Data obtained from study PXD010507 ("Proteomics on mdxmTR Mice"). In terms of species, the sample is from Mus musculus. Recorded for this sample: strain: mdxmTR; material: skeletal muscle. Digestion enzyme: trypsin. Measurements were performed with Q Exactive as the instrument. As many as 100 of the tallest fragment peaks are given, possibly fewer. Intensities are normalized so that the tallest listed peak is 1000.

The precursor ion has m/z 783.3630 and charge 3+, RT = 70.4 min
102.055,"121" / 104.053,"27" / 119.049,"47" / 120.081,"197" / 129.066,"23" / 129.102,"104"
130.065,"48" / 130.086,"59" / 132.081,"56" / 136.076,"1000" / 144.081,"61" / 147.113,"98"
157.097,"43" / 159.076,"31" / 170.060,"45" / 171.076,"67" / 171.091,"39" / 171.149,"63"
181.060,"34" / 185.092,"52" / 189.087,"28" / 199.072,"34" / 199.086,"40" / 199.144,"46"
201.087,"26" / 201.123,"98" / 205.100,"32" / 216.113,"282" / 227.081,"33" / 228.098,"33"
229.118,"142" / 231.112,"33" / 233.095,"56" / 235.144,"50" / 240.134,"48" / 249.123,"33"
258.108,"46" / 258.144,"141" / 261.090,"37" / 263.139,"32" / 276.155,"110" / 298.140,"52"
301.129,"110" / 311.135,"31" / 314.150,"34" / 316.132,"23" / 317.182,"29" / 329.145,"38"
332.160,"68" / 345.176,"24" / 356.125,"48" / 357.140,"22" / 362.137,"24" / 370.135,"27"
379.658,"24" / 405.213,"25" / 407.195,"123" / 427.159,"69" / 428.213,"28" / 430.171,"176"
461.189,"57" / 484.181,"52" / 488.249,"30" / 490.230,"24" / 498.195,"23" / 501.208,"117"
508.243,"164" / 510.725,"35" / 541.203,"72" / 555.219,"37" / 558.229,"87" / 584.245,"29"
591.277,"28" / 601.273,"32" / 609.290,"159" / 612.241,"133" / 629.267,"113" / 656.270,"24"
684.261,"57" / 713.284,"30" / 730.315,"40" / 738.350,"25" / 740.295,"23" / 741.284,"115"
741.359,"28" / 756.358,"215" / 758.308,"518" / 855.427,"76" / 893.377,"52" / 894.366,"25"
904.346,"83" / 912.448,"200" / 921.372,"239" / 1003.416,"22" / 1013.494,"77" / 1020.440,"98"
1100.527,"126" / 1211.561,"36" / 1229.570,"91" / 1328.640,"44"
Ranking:
* [+57.0215]-WGEAGAEYVVESTGVFTTMEK | low, 45%
* WGE[+57.0215]AGAEYVVESTGVFTTMEK | very low, 5%
Measured neutral mass: 2347.067 Da
What each peak is (top candidate):
102.055  immonium E
104.053  immonium M
120.081  immonium F
129.066  int(AG)
129.102  y1-18
130.086  y1-17
136.076  immonium Y
147.113  y1
157.097  int(GV)
159.076  int(TG)
171.076  int(ST-18)
171.149  int(VV-28)
189.087  int(ST)
199.144  int(VV)
201.087  int(EA)
201.123  int(VE-28)
205.100  int(TM-28)
216.113  a1
229.118  int(VE)
231.112  int(FT-18)
233.095  int(TM)
235.144  int(YV-28)
249.123  int(FT)
258.108  int(GEA)
258.144  y2-18
261.090  int(ME)
263.139  int(YV)
276.155  y2
301.129  b2
329.145  int(EAGA)
345.176  int(STGV)
362.137  int(TME)
405.213  int(TGVF)
407.195  y3
428.213  y7(2+)
430.171  b3
490.230  y4-18
501.208  b4
508.243  y4
558.229  b5
591.277  y5-18
601.273  a6
609.290  y5
629.267  b6
730.315  a7
738.350  y6-18
740.295  b7-18
756.358  y6
758.308  b7
855.427  y7
893.377  a8
912.448  y8
921.372  b8
1013.494  y9
1020.440  b9
1100.527  y10
1211.561  y11-18
1229.570  y11
1328.640  y12